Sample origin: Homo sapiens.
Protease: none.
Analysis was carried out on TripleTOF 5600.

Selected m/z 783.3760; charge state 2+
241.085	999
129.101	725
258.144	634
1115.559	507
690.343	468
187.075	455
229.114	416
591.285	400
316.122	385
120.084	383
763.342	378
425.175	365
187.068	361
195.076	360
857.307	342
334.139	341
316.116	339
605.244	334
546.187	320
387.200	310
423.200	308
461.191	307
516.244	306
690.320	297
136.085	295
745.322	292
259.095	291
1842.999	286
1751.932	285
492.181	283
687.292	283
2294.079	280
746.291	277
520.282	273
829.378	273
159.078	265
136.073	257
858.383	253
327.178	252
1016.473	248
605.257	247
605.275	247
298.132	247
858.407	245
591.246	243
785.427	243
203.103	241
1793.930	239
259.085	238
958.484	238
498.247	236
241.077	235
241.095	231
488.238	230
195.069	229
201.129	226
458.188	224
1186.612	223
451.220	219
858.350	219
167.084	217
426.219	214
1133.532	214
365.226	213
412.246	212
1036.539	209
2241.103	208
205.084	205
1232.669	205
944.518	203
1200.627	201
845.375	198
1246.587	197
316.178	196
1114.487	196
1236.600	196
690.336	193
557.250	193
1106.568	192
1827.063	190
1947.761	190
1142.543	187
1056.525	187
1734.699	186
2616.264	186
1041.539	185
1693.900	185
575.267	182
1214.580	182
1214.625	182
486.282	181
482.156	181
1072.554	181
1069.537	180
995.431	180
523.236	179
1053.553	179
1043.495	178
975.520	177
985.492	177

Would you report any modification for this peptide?
No reportable modification.

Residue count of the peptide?
Length: 15 residues.

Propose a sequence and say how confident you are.
LDDNFASIVTGVEEG
Chance of being right: 0.99

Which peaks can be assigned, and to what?
187.07 y_2-H2O | 201.13 a_2 | 205.08 y_2 | 229.11 b_2 | 316.12 y_3-H2O | 458.19 b_4 | 591.25 y_6 | 605.26 b_5 | 690.34 y_7 | 745.32 b_7-H2O | 746.29 b_7-NH3 | 763.34 b_7 | 785.43 y_8-H2O | 858.41 b_8-H2O | 958.48 b_9-NH3 | 1115.56 b_11-H2O | 1133.53 b_11 | 1214.63 b_12-H2O